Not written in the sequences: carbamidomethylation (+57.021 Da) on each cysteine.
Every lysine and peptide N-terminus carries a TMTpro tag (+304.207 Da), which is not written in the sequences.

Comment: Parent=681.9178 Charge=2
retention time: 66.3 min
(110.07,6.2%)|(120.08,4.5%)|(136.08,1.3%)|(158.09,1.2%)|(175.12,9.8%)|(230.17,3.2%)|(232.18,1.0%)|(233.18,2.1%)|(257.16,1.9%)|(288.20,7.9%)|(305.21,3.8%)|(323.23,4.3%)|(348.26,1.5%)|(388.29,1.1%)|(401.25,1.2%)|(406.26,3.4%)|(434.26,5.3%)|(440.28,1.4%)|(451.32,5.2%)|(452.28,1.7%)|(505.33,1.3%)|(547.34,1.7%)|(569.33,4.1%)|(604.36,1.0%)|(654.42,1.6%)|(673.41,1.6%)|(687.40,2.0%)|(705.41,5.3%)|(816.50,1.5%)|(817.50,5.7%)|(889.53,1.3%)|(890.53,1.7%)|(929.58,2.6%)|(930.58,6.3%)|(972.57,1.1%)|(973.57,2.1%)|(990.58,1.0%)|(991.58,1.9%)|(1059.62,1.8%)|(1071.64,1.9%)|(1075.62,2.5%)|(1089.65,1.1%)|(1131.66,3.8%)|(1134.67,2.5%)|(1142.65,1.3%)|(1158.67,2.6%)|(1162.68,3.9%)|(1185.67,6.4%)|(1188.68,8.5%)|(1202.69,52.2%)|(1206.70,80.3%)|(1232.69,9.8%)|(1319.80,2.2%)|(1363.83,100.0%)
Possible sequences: {"EIGTLATVVR": 0.90}
Modifications: only the fixed ones
Share of listed intensity explained: 12%
Bonds covered: 8 of 9
Protein: ABI gene family member 3 (Abi3, F7FKP3)
Residues: 111-120
Species: Rattus norvegicus
Fragment annotation:
- y(1)+, 175.12
- b(4)+, 705.41
- b(1)+, 434.26
- cleaved tag, 305.21
- a(1)+, 406.26
- y(9)+, 929.58
- b(4)-H2O+, 687.40
- y(2)-NH3+, 257.16
- b(8)-H2O+, 1071.64
- b(2)+, 547.34
- y(8)+, 816.50
- b(6)+, 889.53
- y(1)-NH3+, 158.09
- b(7)-H2O+, 972.57
- b(8)+, 1089.65
- b(3)+, 604.36
- b(7)+, 990.58

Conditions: Source organism: Rattus norvegicus. Sample conditions: material: hippocampus; time: aged (70 weeks old at start); tmt mix: ethanol gavage and water gavage rats; fraction: 4. Protease: trypsin. Acquisition instrument: Q Exactive HF.